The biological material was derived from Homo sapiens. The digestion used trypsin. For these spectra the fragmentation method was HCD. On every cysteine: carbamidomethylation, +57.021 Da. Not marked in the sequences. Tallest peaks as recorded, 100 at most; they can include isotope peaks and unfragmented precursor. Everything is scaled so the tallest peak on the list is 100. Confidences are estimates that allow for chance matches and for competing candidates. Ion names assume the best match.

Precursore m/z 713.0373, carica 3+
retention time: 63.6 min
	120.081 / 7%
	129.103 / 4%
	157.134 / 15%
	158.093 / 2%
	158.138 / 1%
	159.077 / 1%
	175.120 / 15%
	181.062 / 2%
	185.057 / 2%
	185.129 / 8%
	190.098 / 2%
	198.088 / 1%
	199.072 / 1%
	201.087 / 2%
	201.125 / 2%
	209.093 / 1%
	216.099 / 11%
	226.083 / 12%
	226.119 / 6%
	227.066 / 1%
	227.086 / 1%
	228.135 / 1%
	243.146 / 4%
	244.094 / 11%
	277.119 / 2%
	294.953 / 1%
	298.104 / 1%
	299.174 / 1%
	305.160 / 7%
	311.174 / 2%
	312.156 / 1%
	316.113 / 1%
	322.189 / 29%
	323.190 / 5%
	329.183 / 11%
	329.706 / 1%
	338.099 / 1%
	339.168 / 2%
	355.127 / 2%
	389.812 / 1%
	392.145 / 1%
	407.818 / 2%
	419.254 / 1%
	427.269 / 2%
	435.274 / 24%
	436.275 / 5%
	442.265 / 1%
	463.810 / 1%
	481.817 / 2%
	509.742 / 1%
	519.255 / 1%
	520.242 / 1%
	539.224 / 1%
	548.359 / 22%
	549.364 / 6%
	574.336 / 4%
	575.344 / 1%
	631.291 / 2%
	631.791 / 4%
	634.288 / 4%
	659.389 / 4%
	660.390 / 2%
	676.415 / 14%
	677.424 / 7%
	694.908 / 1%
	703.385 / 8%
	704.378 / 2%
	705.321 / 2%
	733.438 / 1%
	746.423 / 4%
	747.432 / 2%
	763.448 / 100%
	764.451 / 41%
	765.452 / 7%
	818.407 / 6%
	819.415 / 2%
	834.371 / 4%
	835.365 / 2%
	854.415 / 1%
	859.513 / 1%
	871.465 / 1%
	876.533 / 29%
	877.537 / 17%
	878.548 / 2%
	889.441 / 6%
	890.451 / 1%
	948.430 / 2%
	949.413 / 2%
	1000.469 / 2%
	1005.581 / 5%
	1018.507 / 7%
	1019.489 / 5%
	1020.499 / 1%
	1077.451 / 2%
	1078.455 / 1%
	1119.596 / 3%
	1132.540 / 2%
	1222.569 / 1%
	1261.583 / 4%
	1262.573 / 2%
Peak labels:
175.12 → y1
322.19 → y2
435.27 → y3
548.36 → y4
676.42 → y5
763.45 → y6
876.53 → y7
1005.58 → y8
185.13 → b2
299.17 → b3
427.27 → b4
574.34 → b5
703.39 → b6
818.41 → b7
889.44 → b8
509.74 → b9++
1132.54 → b10
1261.58 → b11
631.29 → b11++
158.09 → y1-NH3
305.16 → y2-NH3
659.39 → y5-NH3
746.42 → y6-NH3
859.51 → y7-NH3
1000.47 → b9-H2O
157.13 → a2
198.09 → internal SQ-H2O
201.09 → internal AE
201.13 → internal IS
216.10 → internal SQ
226.08 → internal EN-H2O
228.14 → internal LN
243.15 → internal NK
244.09 → internal EN
277.12 → internal FE
298.10 → internal EDA-H2O
311.17 → internal ISQ-H2O
316.11 → internal EDA
329.18 → internal ISQ
392.15 → internal FED
442.27 → internal ISQL
519.26 → internal NKFE
520.24 → internal KFED
120.08 → imm F
158.14 → a2 M+1
227.09 → internal EN-H2O M+1
323.19 → y2 M+1
436.28 → y3 M+1
549.36 → y4 M+1
575.34 → b5 M+1
660.39 → y5-NH3 M+1
677.42 → y5 M+1
747.43 → y6-NH3 M+1
764.45 → y6 M+1
765.45 → y6 M+2
819.42 → b7 M+1
877.54 → y7 M+1
878.55 → y7 M+2
890.45 → b8 M+1
Top candidate: ALNKFEDAENEISQLIFR 99%
Elemental formula: C95H149N25O31
Calculated monoisotopic mass: 2136.0851 Da
Precursor mass error: +2.3 ppm
Intensity explained: 85%
Backbone bonds with an ion: 16 of 17
Protein: Lebercilin (LCA5, Q86VQ0)
Residues: 146-163
Measured neutral mass: 2136.090 Da
Residues the ladder does not order: A1-L2